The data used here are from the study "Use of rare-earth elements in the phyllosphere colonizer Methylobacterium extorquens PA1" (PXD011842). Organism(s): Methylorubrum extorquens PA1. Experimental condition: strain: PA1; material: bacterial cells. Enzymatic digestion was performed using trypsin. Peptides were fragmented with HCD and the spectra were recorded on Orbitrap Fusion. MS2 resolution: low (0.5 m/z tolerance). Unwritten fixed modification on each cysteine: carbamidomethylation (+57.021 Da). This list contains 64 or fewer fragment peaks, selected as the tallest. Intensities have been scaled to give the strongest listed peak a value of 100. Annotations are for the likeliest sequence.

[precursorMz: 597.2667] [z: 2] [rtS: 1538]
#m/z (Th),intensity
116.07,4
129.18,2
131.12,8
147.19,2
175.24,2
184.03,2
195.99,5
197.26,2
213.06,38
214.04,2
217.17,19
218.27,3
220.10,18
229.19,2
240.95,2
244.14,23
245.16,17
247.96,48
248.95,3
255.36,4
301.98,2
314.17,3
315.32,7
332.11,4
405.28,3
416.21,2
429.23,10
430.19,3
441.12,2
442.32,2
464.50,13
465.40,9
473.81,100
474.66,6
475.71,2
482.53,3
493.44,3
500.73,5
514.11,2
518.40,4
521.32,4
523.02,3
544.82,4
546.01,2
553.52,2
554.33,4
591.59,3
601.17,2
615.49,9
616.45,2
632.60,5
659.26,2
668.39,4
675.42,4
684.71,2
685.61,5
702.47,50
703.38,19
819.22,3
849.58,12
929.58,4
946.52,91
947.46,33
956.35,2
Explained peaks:
129.18	y1-H2O
147.19	y1
220.10	a2
244.14	y2
247.96	b2
315.32	y3
429.23	y4
430.19	y4+i
473.81	y9²⁺
615.49	y6
616.45	y6+i
702.47	y7
703.38	y7+i
849.58	y8
929.58	y9-NH3
946.52	y9
947.46	y9+i
Top candidate: SCPFSGENAPK
Assignment confidence: 0.99
Not ruled out: nothing close
Modified residues: only the fixed ones | Formula: C50H76N14O18S | Calculated monoisotopic mass: 1192.5183 Da | Precursor error: +0.5 ppm | Taxon: Methylorubrum extorquens | Observed mass: 1192.519 Da | Residues whose order the peaks leave open: S1-C2, G6-E7